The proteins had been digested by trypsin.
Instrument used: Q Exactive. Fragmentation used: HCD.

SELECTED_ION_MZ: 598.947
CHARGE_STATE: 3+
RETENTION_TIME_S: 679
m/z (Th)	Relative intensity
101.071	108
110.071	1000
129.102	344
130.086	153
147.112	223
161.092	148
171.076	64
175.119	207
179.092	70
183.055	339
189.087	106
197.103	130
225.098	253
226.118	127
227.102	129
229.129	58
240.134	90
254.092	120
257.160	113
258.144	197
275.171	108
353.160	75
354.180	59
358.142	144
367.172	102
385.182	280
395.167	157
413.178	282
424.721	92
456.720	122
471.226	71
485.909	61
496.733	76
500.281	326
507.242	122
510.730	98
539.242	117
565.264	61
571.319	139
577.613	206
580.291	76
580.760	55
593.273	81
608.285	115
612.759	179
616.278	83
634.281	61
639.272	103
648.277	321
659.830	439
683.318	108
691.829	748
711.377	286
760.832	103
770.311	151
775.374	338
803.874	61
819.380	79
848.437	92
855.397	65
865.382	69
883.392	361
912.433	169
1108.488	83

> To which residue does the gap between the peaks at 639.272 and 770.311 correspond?
Taking the difference yields 131.039, in agreement with methionine (M), residue mass 131.040.

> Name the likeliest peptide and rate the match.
{"TSSHPEMLHGM[Oxidation]APQQK": 0.99}

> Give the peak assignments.
y1 at 147.112; y2 at 275.171; y4 at 500.281; y5 at 571.319; y7 at 775.374; y8 at 912.433; y8 2+ at 456.720; y12 2+ at 691.829; y13 3+ at 507.242; y14 2+ at 803.874; y15 3+ at 565.264; b2 at 189.087; b4 at 413.178; b6 at 639.272; b7 at 770.311; b8 at 883.392; b9 2+ at 510.730; b10 2+ at 539.242; b11 2+ at 612.759; b12 2+ at 648.277; b14 2+ at 760.832; y1-H2O at 129.102; y1-NH3 at 130.086; y2-H2O at 257.160; y2-NH3 at 258.144; y7-CH4SO at 711.377; y8-CH4SO at 848.437; y8-CH4SO 2+ at 424.721; y12-CH4SO 2+ at 659.830; y12-NH3 2+ at 683.318; b2-H2O at 171.076; b4-H2O at 395.167; b8-H2O at 865.382; a2 at 161.092; a4 at 385.182; a8 at 855.397; prec-CH4SO 3+ at 577.613; prec-NH3 3+ at 593.273; internal SH-CO at 197.103; internal SH at 225.098; internal PQ at 226.118; internal PE at 227.102; internal PEM at 358.142; internal PEML at 471.226; internal PEMLH at 608.285; Q immonium at 101.071; H immonium at 110.071